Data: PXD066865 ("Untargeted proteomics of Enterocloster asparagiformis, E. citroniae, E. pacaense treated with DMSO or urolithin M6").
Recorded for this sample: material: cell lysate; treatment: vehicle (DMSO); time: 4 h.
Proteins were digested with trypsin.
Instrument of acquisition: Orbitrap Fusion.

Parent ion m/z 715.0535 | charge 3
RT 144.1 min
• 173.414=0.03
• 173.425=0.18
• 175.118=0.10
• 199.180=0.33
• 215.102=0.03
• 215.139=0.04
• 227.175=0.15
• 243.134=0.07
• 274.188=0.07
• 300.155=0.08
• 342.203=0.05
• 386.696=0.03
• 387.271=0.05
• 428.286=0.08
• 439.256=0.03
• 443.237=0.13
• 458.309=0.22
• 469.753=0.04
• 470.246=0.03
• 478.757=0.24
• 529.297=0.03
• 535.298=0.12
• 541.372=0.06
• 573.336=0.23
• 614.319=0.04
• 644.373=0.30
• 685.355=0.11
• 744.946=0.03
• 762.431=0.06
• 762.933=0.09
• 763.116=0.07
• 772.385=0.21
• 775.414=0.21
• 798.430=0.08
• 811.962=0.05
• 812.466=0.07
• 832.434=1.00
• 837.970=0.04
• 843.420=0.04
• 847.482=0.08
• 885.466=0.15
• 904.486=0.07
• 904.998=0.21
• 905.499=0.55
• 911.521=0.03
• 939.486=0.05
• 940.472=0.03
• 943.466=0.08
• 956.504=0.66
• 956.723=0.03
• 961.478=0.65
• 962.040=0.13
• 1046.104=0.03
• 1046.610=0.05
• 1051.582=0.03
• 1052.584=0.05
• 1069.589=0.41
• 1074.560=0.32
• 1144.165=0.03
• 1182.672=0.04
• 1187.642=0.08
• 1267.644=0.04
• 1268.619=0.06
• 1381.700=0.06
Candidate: SALKEDQLAILEGMADAIVR
Chance of being right: 99%
Mods: none
Chemical formula: C92H159N25O31S
Monoisotopic mass: 2142.1355 Da
Bonds covered: 14 of 19
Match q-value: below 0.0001
Observed mass: 2142.139 Da
Stretches of unproven order: S1-E5, D6-Q7
Peak labels:
• 173.414=0.03 "?"
• 173.425=0.18 "?"
• 175.118=0.10 "y1"
• 199.180=0.33 "int(IL-CO)"
• 215.102=0.03 "?"
• 215.139=0.04 "int(LE-CO)"
• 227.175=0.15 "int(IL)"
• 243.134=0.07 "int(LE)"
• 274.188=0.07 "y2"
• 300.155=0.08 "int(LEG)"
• 342.203=0.05 "?"
• 386.696=0.03 "b7++"
• 387.271=0.05 "y3"
• 428.286=0.08 "?"
• 439.256=0.03 "?"
• 443.237=0.13 "b8++"
• 458.309=0.22 "y4"
• 469.753=0.04 "b9-H2O++"
• 470.246=0.03 "b9-NH3++"
• 478.757=0.24 "b9++"
• 529.297=0.03 "b5"
• 535.298=0.12 "b10++"
• 541.372=0.06 "?"
• 573.336=0.23 "y5"
• 614.319=0.04 "?"
• 644.373=0.30 "y6"
• 685.355=0.11 "?"
• 744.946=0.03 "?"
• 762.431=0.06 "?"
• 762.933=0.09 "?"
• 763.116=0.07 "?"
• 772.385=0.21 "b7"
• 775.414=0.21 "y7"
• 798.430=0.08 "?"
• 811.962=0.05 "?"
• 812.466=0.07 "?"
• 832.434=1.00 "y8"
• 837.970=0.04 "?"
• 843.420=0.04 "b16++"
• 847.482=0.08 "?"
• 885.466=0.15 "b8"
• 904.486=0.07 "?"
• 904.998=0.21 "?"
• 905.499=0.55 "?"
• 911.521=0.03 "?"
• 939.486=0.05 "b9-NH3"
• 940.472=0.03 "?"
• 943.466=0.08 "y9-H2O"
• 956.504=0.66 "b9"
• 956.723=0.03 "?"
• 961.478=0.65 "y9"
• 962.040=0.13 "?"
• 1046.104=0.03 "?"
• 1046.610=0.05 "?"
• 1051.582=0.03 "b10-H2O"
• 1052.584=0.05 "?"
• 1069.589=0.41 "b10"
• 1074.560=0.32 "y10"
• 1144.165=0.03 "?"
• 1182.672=0.04 "b11"
• 1187.642=0.08 "y11"
• 1267.644=0.04 "?"
• 1268.619=0.06 "?"
• 1381.700=0.06 "?"